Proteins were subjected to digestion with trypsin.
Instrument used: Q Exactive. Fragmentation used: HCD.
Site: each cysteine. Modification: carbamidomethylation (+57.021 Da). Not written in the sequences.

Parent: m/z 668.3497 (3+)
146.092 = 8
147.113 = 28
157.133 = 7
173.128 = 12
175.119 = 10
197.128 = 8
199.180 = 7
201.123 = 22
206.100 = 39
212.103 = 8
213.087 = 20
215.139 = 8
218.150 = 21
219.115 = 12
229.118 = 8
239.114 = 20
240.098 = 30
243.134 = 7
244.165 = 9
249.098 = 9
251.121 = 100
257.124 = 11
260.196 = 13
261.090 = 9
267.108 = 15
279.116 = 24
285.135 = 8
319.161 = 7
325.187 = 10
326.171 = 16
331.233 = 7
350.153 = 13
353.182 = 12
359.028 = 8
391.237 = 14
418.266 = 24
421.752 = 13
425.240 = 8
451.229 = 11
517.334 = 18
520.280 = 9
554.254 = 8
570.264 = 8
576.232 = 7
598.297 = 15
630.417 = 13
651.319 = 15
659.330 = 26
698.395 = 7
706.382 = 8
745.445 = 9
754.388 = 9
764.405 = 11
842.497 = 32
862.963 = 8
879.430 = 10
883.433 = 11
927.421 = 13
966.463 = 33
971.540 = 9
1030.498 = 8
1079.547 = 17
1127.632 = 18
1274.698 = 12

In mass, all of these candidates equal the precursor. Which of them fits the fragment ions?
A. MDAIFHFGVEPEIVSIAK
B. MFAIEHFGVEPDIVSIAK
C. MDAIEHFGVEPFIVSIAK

Answer: B
The b and y ion matches total 6 for A, 16 for B and 6 for C.

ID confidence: high
Ion assignments:
  147.113 y1
  201.123 y2-NH3
  218.150 y2
  251.121 a2
  279.116 b2
  326.171 internal-VEP
  331.233 y3
  350.153 b3
  418.266 y4
  421.752 y8^2
  425.240 internal-PDIV
  451.229 internal-AIEH
  517.334 y5
  630.417 y6
  706.382 y13^2
  745.445 y7
  842.497 y8
  862.963 y16^2
  971.540 y9
  1127.632 y11
  1274.698 y12